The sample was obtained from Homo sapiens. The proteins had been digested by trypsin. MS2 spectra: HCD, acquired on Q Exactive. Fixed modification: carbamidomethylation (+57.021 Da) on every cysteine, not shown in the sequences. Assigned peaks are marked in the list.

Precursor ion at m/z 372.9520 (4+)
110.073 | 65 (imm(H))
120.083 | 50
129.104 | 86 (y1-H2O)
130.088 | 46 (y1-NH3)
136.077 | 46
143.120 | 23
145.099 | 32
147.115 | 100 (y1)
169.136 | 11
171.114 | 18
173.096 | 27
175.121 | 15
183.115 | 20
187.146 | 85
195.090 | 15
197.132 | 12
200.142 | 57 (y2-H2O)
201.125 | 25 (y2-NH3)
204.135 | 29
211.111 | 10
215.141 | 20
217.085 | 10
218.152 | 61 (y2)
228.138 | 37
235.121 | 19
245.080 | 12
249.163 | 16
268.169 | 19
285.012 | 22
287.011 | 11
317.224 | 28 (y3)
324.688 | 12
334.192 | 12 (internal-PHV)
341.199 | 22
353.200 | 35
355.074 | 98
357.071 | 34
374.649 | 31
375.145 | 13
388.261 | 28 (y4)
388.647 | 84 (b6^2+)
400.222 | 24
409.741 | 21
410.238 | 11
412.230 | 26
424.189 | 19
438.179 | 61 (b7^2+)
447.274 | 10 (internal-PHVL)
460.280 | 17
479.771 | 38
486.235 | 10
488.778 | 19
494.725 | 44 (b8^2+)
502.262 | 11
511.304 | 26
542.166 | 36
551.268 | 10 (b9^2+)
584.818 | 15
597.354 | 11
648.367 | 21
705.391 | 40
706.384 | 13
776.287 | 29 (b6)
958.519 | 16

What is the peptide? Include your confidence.
CEHDPHVLLAVAK
Match probability: 99%
Next best: none close

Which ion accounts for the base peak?
m/z 147.115 is identified as y1, representing the last residue (K), charge 1+.

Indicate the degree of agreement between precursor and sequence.
Theoretical m/z 372.9461; mass error +15.7 ppm.